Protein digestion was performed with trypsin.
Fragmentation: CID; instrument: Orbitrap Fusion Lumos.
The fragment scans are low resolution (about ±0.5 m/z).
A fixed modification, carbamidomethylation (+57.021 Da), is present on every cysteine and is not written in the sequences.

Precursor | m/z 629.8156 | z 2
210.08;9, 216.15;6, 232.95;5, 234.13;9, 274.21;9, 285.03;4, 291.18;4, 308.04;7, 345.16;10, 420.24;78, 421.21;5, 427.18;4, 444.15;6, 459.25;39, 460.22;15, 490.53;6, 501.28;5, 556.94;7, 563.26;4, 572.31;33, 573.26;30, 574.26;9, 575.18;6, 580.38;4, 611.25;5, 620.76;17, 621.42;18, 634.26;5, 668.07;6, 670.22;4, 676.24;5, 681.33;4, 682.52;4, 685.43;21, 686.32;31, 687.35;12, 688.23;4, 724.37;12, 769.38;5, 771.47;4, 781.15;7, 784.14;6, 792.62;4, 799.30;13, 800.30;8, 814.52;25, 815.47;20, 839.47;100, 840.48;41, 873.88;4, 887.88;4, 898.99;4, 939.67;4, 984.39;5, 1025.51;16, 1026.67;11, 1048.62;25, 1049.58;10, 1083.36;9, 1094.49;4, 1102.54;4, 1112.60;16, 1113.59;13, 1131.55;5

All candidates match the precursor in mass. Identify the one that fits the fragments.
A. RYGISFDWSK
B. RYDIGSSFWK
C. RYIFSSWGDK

Answer: A, RYGISFDWSK.

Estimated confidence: firm, 99%
Assigned peaks:
| m/z | ion |
|---|---|
| 839.47 | b7 |
| 420.24 | y3 |
| 840.48 | b7 isotope |
| 620.76 | prec-18^2+ |
| 1112.60 | b9 |
| 1025.51 | b8 |
| 1113.59 | b9 isotope |
| 724.37 | b6 |
| 1026.67 | b8 isotope |
| 234.13 | y2 |
| 216.15 | y2-18 |
| 769.38 | y6 |
| 421.21 | y3 isotope |
| 1094.49 | b9-18 |
| 1102.54 | y9 |